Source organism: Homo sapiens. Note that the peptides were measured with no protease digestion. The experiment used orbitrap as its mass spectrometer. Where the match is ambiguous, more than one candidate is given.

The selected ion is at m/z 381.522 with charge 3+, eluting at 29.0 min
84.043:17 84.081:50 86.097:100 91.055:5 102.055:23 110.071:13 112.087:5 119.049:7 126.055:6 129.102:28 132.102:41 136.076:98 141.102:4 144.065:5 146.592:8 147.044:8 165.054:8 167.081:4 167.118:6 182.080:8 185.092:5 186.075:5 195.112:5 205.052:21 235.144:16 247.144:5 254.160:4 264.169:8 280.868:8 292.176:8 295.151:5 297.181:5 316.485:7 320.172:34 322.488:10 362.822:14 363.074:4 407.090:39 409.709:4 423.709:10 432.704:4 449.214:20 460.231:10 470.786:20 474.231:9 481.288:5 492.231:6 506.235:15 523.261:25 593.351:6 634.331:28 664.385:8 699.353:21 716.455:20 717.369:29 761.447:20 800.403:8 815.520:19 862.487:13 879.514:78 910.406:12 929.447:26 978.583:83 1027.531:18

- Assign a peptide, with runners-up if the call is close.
    RYEGKM[+15.9949]ETL (prob. 99%)

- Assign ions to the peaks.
  - 84.081: K-17 immonium
- 86.097: L/I immonium
- 102.055: E immonium
- 112.087: R-17 immonium
- 132.102: y1
- 136.076: Y immonium
- 292.176: a2
- 320.172: b2
- 449.214: b3
- 506.235: b4
- 634.331: b5
- 717.369: b6-64
- 910.406: b7

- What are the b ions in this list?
  b2, b3, b4, b5 and b7.

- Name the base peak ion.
  The peak at m/z 86.097 comes from L/I immonium, that is, the immonium ion of leucine or isoleucine.